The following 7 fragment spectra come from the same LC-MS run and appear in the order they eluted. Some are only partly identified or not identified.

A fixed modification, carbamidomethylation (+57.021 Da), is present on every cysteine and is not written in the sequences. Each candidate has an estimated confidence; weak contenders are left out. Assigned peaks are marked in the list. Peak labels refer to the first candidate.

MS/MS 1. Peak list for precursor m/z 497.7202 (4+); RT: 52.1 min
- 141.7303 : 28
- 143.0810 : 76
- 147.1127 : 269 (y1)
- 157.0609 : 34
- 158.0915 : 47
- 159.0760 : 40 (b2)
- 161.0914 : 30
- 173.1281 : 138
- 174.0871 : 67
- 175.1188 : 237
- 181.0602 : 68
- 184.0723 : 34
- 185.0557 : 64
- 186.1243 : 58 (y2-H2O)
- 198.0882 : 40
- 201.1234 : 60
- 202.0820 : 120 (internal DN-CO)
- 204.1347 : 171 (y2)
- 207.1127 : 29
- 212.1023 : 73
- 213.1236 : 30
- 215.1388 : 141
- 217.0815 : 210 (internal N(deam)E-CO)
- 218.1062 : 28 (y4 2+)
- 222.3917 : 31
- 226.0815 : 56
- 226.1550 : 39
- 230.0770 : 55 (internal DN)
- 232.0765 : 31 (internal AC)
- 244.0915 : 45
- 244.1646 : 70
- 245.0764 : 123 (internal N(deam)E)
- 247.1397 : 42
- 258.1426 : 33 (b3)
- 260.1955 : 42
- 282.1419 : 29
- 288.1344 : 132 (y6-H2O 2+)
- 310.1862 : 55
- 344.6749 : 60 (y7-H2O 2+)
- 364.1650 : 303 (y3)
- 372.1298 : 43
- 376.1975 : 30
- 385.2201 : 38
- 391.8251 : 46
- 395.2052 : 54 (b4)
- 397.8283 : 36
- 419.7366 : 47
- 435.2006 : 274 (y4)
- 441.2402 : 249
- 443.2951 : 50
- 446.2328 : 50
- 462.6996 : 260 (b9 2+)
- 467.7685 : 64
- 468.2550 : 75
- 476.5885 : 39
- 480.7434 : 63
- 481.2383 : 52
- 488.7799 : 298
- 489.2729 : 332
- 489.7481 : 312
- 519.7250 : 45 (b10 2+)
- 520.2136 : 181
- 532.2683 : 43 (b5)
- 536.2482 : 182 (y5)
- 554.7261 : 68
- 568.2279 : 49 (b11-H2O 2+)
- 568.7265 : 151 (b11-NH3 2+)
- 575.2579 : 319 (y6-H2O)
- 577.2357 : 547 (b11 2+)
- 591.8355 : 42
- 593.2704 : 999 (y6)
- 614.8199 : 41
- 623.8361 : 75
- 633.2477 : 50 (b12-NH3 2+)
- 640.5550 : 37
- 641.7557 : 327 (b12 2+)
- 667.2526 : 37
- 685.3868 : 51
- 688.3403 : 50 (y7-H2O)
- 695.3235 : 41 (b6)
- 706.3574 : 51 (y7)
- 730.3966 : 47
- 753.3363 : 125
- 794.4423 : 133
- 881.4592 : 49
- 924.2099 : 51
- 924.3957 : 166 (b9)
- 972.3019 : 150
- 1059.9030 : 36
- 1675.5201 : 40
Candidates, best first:
#1 TGVHHYGGDNN(deam)ELGTACGK 50%
#2 TGVHHYGGDN(deam)NELGTACGK 45%
The fragments leave the site open.

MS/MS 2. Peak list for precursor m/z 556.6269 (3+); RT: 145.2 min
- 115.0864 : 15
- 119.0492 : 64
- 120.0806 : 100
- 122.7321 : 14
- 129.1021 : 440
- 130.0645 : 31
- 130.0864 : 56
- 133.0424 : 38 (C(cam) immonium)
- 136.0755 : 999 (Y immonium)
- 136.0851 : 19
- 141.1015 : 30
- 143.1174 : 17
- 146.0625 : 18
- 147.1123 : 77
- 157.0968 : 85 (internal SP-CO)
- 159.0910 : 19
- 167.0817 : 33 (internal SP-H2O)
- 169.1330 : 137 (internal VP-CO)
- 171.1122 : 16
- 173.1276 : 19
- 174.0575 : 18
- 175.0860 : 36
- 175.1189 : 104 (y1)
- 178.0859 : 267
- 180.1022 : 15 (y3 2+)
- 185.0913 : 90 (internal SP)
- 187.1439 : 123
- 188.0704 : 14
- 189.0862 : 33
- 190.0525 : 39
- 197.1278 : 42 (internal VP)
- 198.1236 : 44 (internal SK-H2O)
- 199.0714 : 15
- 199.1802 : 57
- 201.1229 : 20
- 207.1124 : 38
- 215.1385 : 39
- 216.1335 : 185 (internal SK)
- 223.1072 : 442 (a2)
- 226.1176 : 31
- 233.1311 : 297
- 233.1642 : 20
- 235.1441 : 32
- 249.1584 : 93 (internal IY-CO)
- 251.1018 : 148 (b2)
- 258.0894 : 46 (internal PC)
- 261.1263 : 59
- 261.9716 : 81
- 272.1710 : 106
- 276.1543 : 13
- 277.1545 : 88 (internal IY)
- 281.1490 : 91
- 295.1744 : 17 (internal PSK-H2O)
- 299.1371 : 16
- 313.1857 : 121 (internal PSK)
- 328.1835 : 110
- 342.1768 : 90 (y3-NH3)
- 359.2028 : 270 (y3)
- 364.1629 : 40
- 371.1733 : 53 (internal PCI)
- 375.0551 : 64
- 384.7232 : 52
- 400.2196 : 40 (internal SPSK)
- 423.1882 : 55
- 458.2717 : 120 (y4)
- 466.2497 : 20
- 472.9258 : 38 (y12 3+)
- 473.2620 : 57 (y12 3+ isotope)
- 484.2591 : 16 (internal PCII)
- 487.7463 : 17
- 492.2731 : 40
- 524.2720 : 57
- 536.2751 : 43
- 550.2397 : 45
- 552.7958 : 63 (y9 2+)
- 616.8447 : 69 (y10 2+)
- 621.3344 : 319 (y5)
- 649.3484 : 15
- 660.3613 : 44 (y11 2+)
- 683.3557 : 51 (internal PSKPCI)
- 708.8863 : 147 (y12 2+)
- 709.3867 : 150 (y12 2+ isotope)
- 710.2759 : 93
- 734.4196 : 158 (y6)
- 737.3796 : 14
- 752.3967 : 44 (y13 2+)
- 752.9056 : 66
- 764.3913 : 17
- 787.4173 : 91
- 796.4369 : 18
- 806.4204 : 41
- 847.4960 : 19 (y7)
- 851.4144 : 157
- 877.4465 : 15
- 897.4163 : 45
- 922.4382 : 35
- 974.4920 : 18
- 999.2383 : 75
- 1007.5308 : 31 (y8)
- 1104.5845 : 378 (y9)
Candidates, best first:
#1 YSPSKPCIIYVPSR selected as M+1 99%

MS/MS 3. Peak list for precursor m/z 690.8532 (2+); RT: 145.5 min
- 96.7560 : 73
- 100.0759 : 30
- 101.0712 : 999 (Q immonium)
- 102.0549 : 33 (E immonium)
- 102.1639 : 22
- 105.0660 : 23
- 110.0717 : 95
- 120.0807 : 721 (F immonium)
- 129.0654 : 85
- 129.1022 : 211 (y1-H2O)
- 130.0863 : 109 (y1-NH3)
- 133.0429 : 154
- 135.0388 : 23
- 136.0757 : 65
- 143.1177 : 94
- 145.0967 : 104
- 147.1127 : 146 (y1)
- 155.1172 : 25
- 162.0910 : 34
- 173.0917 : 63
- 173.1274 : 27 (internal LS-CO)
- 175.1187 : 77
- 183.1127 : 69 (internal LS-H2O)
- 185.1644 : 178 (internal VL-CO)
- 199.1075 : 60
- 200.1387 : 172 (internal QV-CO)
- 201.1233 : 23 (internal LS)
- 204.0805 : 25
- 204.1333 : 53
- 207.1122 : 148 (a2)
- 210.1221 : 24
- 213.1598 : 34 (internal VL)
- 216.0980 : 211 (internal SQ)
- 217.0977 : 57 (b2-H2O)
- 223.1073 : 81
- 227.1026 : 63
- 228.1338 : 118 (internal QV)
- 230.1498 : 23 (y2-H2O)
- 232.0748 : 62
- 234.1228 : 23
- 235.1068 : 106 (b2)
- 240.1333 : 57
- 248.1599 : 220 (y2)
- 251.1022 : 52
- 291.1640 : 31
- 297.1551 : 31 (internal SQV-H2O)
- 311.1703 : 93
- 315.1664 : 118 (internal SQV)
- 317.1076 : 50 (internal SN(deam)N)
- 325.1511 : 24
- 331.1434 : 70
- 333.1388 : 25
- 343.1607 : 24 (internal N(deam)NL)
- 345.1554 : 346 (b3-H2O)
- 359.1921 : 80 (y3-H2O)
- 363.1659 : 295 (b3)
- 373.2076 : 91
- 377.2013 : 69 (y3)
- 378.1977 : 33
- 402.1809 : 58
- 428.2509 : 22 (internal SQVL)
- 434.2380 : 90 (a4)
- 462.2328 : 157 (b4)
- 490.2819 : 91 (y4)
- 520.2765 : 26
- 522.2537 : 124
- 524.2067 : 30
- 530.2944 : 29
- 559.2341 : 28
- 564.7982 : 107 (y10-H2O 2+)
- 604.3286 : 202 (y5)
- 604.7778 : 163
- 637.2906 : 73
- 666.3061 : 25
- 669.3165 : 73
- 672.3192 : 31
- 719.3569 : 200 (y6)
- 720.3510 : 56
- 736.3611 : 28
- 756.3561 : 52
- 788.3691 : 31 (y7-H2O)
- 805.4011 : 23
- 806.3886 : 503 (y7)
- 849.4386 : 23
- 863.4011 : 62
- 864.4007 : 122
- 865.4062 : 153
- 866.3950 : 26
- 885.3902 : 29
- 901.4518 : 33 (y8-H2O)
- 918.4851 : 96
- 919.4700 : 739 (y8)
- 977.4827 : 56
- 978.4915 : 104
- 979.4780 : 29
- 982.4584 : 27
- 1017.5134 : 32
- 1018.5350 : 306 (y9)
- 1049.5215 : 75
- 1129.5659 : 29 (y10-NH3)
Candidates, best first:
#1 FSQVLSN(deam)NLETK 95%

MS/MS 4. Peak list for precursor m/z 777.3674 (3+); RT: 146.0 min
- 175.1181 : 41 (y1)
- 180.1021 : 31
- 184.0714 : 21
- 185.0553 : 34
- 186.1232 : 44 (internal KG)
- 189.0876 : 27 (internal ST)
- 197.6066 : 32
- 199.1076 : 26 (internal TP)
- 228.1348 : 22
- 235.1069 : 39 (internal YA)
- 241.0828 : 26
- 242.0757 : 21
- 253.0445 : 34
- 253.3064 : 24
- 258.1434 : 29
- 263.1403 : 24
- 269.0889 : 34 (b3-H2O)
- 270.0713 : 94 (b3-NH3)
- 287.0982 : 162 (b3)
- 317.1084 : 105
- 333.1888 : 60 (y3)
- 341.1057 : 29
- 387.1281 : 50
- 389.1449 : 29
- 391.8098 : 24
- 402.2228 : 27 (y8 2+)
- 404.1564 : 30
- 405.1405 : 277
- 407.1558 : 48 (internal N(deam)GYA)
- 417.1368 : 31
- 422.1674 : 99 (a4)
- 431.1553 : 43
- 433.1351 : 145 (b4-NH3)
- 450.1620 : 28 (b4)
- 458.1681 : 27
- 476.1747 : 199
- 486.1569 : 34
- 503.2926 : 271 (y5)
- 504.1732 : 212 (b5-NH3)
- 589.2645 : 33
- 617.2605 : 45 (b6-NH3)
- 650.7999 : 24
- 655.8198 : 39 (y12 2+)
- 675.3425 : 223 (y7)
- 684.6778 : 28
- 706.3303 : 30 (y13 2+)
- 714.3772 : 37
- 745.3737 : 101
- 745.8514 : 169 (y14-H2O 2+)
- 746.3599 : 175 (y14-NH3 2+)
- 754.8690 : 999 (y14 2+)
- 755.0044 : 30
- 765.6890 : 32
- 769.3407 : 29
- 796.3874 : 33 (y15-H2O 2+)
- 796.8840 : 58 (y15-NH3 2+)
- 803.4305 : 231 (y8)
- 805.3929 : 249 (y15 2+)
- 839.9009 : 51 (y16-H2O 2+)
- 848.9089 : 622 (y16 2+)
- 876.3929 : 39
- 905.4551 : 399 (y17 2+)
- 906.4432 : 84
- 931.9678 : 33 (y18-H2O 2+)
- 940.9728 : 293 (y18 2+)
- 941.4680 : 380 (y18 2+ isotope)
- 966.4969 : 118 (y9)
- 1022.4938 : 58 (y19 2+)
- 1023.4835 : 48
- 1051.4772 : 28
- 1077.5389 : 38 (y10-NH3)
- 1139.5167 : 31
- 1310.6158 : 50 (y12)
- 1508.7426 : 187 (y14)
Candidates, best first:
#1 NN(deam)GYAISTPTSEQYKGDGIASR 90%

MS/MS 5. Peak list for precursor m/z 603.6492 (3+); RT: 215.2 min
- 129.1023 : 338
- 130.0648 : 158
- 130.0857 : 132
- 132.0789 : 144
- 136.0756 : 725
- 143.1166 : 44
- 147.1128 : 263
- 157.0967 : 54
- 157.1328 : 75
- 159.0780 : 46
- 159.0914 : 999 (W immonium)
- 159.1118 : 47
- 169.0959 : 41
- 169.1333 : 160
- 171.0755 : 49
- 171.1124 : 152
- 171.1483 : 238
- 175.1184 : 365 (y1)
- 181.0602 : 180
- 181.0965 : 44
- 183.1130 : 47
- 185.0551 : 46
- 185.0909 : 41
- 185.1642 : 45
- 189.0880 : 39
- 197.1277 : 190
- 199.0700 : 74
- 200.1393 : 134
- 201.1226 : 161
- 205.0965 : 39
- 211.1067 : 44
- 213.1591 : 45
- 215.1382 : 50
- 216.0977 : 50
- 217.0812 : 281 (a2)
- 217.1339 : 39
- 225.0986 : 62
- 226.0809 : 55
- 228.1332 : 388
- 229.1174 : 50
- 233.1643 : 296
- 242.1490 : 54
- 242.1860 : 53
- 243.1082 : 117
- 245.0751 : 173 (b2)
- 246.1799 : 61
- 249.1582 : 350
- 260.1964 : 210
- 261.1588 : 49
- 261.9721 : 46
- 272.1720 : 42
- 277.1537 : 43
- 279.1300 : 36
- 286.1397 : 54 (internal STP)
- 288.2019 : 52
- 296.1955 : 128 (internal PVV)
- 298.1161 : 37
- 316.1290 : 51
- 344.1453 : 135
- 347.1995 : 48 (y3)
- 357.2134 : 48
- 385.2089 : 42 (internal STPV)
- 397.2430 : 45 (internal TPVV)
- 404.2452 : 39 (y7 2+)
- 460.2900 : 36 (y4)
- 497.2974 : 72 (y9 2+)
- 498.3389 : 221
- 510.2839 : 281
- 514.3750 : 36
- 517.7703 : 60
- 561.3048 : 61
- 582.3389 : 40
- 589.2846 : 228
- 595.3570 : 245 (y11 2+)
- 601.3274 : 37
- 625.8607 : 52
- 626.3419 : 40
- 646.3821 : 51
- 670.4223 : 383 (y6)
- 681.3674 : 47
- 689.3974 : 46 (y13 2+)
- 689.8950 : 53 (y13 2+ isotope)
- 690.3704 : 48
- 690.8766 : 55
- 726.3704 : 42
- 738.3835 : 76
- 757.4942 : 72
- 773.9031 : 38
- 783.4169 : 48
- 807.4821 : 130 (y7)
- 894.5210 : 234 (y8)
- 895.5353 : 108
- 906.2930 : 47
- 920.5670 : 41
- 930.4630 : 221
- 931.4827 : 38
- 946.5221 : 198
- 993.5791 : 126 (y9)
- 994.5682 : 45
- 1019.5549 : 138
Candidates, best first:
#1 DEWSTPVVSHPLLATR selected as M+1 99%

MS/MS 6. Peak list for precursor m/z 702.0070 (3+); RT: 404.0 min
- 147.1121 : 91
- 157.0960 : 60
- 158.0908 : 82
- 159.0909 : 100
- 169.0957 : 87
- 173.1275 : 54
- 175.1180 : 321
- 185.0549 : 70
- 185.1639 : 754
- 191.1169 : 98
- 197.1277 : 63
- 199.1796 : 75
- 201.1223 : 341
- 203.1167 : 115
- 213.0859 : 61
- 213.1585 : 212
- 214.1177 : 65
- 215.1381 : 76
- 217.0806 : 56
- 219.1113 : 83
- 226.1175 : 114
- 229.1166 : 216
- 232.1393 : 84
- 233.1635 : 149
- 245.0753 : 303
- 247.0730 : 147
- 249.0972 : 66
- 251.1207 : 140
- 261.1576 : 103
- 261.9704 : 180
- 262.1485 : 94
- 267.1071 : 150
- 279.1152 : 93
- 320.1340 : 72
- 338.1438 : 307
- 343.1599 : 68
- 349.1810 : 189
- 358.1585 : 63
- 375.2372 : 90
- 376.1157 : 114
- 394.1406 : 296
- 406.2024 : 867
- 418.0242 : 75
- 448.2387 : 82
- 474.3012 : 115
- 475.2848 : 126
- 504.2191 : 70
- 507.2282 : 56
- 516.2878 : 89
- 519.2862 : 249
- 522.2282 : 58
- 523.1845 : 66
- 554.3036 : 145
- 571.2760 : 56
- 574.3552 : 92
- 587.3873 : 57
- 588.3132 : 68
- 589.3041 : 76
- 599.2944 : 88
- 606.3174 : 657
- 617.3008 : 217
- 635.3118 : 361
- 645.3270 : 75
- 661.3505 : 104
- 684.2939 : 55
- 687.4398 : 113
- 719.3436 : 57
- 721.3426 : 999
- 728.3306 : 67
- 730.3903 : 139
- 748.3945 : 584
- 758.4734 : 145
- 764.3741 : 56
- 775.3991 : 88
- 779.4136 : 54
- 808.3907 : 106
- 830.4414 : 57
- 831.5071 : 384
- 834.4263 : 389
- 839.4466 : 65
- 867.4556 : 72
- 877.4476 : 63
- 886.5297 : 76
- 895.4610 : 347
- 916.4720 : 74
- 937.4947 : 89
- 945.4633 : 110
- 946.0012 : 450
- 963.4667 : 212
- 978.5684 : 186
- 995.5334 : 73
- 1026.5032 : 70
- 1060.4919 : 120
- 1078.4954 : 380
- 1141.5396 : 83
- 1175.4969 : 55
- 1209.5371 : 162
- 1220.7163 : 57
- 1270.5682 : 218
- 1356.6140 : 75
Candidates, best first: unknown

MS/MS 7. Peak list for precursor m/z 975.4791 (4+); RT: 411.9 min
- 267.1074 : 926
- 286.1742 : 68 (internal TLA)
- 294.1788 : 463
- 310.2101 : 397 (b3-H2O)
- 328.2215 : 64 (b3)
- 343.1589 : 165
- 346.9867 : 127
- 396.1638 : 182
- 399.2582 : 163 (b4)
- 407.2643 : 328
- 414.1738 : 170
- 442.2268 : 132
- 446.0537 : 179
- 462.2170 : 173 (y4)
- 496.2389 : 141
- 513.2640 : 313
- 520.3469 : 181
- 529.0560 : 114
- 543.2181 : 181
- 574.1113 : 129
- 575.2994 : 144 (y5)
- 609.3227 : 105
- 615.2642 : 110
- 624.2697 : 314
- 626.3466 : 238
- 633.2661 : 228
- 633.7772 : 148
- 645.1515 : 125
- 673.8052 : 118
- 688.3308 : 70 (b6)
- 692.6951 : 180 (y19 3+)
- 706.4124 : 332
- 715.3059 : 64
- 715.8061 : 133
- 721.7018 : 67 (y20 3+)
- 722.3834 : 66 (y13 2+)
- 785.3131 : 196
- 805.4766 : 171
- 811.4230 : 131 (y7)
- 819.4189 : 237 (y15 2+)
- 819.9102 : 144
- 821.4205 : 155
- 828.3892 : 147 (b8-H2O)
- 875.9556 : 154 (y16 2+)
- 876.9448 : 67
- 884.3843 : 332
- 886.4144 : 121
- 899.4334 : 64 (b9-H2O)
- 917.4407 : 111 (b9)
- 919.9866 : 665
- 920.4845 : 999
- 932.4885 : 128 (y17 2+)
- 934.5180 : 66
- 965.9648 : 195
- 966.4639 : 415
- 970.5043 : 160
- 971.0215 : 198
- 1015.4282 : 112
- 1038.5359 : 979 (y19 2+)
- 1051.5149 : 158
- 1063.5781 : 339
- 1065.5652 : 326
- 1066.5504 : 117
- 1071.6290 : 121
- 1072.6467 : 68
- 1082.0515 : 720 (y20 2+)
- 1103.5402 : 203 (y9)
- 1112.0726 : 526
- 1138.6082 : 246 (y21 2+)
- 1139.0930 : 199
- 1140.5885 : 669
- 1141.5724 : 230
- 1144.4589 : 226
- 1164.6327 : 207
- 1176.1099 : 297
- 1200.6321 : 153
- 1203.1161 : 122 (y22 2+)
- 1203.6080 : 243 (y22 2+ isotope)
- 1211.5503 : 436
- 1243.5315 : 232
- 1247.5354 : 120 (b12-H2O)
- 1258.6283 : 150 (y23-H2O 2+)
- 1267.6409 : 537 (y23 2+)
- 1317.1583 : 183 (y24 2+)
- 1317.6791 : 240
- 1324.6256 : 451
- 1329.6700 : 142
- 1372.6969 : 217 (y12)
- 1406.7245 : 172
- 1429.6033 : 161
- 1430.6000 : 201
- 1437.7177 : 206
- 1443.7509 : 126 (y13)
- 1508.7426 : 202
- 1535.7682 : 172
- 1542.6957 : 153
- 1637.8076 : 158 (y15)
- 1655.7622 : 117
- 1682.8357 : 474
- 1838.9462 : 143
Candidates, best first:
#1 LTLACEGTAM(ox)NSVEELSPDILGHAGLVYEHVLGEEK selected as M+1 98%

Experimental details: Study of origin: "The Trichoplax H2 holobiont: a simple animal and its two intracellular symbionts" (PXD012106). Sample species: Trichoplax sp. H2. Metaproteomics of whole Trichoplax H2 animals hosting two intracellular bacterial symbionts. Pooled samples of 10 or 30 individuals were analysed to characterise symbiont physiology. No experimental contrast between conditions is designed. Sample conditions: material: whole animals. Proteolytic enzyme: trypsin. Measured on Q Exactive (HCD).